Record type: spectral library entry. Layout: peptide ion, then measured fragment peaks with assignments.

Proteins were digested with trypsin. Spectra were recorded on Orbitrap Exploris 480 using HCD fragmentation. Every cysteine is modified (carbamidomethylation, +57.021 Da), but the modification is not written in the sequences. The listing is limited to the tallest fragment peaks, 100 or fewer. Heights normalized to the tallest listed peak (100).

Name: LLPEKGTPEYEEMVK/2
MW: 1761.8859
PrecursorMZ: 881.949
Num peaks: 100
101.071 2
102.055 2 immonium E
104.053 3 immonium M
110.071 2
129.102 18 y1-H2O
130.086 3 y1-NH3
133.043 2
136.075 2 immonium Y
143.081 9
147.113 7 y1
175.119 2
191.085 9
199.107 4 TP internal
199.180 12 a2
217.081 1
219.079 2
223.108 1
227.102 11 PE internal
227.175 5 b2
240.134 2
245.077 1
246.181 3 y2
258.089 2
288.204 1
307.143 1
355.197 15 PEK internal
377.222 2 y3
404.196 7
412.218 1 PEKG internal
495.256 3
506.265 3 y4
513.266 7 PEKGT internal
554.223 3
572.326 2
572.654 2
580.761 3
635.305 1 y5
638.385 1 b6
646.269 2
646.801 2
655.819 13 y11++
690.369 2
693.846 1 b12++
712.783 3
720.337 3 y12++
725.334 1
739.455 3
750.860 2
751.329 3
759.860 10 y13-H2O++
768.729 2
768.866 100 y13++
779.308 1
798.368 2 y6
803.333 2
803.666 3
804.003 1
809.344 14
809.672 17
810.000 8
817.401 3
825.408 6 y14++
832.353 1
855.394 2
872.454 1
872.946 4 p-H2O++
873.437 3 p-NH3++
876.448 1
878.375 1
879.098 2
879.258 2
879.439 3
893.393 1
893.622 1
1002.447 2
1003.467 1
1011.909 2
1024.465 23 y8
1031.455 2
1107.426 2
1117.496 2
1125.513 5 y9
1158.503 1
1160.518 3
1164.525 2 y10-H2O
1164.989 2
1168.613 1
1182.534 23 y10
1204.996 1
1213.509 11
1291.554 3
1292.573 2
1310.633 7 y11
1319.570 1
1386.668 1 b12
1390.621 3
1424.565 1
1439.673 3 y12
1517.733 1
1536.723 12 y13
Certainty: high, 99%

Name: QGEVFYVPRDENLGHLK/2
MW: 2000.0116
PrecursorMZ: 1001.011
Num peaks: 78
101.071 1 a1
110.071 10 immonium H
110.225 2
110.280 4
110.335 3
111.214 1
111.225 10
111.281 9
111.336 1
129.102 5 y1-H2O
136.076 1 immonium Y
186.087 2 b2
251.150 1 HL internal
260.196 3 y2
288.202 3
315.129 5 b3
386.205 1 a4
396.186 1 b4-H2O
397.172 2 b4-NH3
397.255 4 y3
414.198 3 b4
454.276 4 y4
467.215 1
516.242 1
544.238 3 b5-NH3
561.267 2 b5
567.361 1 y5
627.281 2
681.402 2 y6
707.304 2 b6-NH3
720.880 1 y12++
724.330 2 b6
794.411 3 y13++
805.379 2 b7-H2O
810.445 3 y7
823.399 3 b7
843.951 5 y14++
848.416 2
848.907 5
857.420 6
862.418 3 b15-H2O++
862.906 8 b15-NH3++
871.417 18 b15++
891.439 1
892.408 1
905.450 1
908.470 1 y15++
913.965 3
918.964 2
919.446 6 b16-NH3++
927.470 1
927.957 12 b16++
936.474 1
936.967 5
983.001 2
983.497 7
992.010 40 p-H2O++
992.308 1
992.501 100 p-NH3++
1050.543 1
1161.605 3 y10-NH3
1178.627 15 y10
1191.580 3 b10
1192.565 2
1253.547 2
1277.691 5 y11
1320.618 2 b11
1373.634 2
1434.669 1 b12
1440.758 5 y12
1519.747 1 a13
1530.715 1 b13-NH3
1547.745 3 b13
1587.802 7
1604.769 7 b14
1686.897 1 y14
1741.848 1
1742.830 1
Certainty: high, 99%

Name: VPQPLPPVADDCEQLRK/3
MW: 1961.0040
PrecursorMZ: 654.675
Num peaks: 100
101.071 14 immonium Q
102.055 7 immonium E
110.071 4
115.087 5
120.081 6
129.066 1
129.102 13 y1-H2O
133.043 3 immonium C(cam)
136.076 5
143.118 2
147.113 3 y1
156.076 3
169.133 7 a2
172.072 2
175.119 2
183.149 5 PL-CO internal
197.128 7 b2
198.123 6 PQ-CO internal
211.143 5 PL internal
217.081 2
226.118 25 PQ internal
245.076 2
272.171 3
285.155 1
288.202 1
294.181 1 PPV internal
307.176 4 b3-H2O
316.692 4
325.186 6 b3
339.203 2 QPL internal
365.219 3 PPVA internal
417.217 3 y6++
436.255 3 PQPL internal
474.729 2 y7++
476.570 6
480.246 2 PPVAD internal
532.244 2 y8++
535.324 6 b5
544.361 2 y4
562.304 1
562.628 1
567.232 1
567.765 2 y9++
572.655 3
573.334 2
583.297 7
590.269 4
595.268 2 PPVADD internal
608.815 2
609.062 1
613.646 4
615.974 3
616.311 4
621.652 6 y16+++
632.385 2 b6
637.817 1
641.293 1
645.292 2
648.005 2
648.347 3
648.999 2 p-NH3+++
650.301 4
651.335 1
665.824 7 y11++
669.830 2
673.403 1 y5
687.350 2
702.094 2
702.333 4
705.347 3 y12-H2O++
705.840 3 y12-NH3++
714.350 100 y12++
734.352 2
734.591 2
758.417 2
763.108 3
763.362 3
770.891 4 y13++
776.391 2
781.364 1
782.379 2
784.388 1
810.404 1 y14-H2O++
819.419 31 y14++
828.519 1
833.432 3 y6
842.941 2
874.445 5 y15-H2O++
874.938 9 y15-NH3++
875.926 2
882.426 1
883.453 2 y15++
910.416 1
948.455 3 y7
1025.438 6
1063.490 4 y8
1134.519 6 y9
1233.594 1 y10
1330.637 5 y11
1427.691 5 y12
Certainty: high, 99%

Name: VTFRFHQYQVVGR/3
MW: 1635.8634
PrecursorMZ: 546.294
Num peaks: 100
101.071 18 immonium Q
102.055 42
110.071 18 immonium H
120.081 100 immonium F
129.066 17
129.102 99
130.086 8
131.081 8
133.043 13
136.076 68 immonium Y
143.118 24
147.112 14
158.093 5 y1-NH3
159.077 16
159.092 8
165.102 14
171.113 14
173.128 19 a2
175.119 21 y1
183.114 6 b2-H2O
187.143 10
195.077 6
200.139 13
201.123 17 b2
213.088 6
215.137 8
217.083 6
229.119 9
231.099 6
240.099 9
241.081 14
249.160 7
259.095 6
276.135 11
303.176 9
380.719 5
388.223 7
430.280 6 y4
432.219 12
456.575 10
458.743 8 b7++
468.269 5
489.296 8
501.765 6
523.290 19
535.273 7
536.781 7
537.272 21
540.287 10 p-H2O+++
540.621 12 p-NH3+++
540.946 9
558.346 7 y5
565.639 10
566.306 25
571.791 11
574.805 6
575.295 11
588.343 6
592.313 12
596.829 9
597.323 7
603.316 12
603.660 6
609.318 26
622.320 8
626.842 6
631.337 11
659.388 6
662.663 18
681.356 6
681.865 12
682.361 22
684.359 18
691.373 7
702.339 7
703.357 8
705.680 8
717.420 5
718.885 9 y11++
719.384 10 y11++ isotope
721.398 11 y6
737.375 9
746.419 10
748.688 9
757.464 7
759.385 8
769.410 12 y12++
769.902 12
775.437 12
788.415 7 b6
792.425 7
814.443 6
832.453 6
833.454 9
834.454 14
873.437 7
874.413 13
920.528 6
921.501 9
933.524 6
Certainty: high, 99%